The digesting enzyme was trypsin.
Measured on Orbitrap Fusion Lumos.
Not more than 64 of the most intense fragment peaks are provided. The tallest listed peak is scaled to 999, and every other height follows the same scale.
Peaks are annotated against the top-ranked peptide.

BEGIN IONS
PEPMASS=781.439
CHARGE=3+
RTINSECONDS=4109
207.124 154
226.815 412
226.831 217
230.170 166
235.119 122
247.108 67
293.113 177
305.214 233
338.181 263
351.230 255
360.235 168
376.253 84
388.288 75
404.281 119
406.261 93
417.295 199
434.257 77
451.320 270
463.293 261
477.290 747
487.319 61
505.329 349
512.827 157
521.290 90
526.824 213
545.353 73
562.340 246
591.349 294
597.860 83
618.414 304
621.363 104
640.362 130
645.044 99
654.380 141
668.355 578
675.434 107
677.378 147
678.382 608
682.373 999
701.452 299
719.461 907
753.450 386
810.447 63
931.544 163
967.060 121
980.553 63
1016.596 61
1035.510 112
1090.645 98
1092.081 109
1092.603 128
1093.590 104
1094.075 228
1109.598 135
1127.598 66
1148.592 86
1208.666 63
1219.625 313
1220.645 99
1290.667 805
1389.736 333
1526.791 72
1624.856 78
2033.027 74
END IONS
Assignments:
1035.510	y_9
1148.592	y_10
1219.625	y_11
1290.667	y_12
1389.736	y_13
1526.791	y_14
404.281	b_1
505.329	b_2
618.414	b_3
719.461	b_4
477.290	b_6^2+
526.824	b_7^2+
562.340	b_8^2+
597.860	b_9^2+
931.544	b_15^2+
967.060	b_16^2+
1016.596	b_17^2+
293.113	y_2-18
487.319	b_2-18
701.452	b_4-18
207.124	int. PH-28
235.119	int. PH
305.214	whole tag
Leading candidate: (tmtpro)-VTITPHVAAITRPAEAVEY (confident, 99%)
PTMs: a TMTpro tag on the N-terminus
Molecular formula: C100[13C]7H173N25[15N]2O31
Calculated mass: 2341.2966 Da
Explained intensity: 44%
Measured neutral mass: 2341.295 Da
Specificity: one end was not made by the enzyme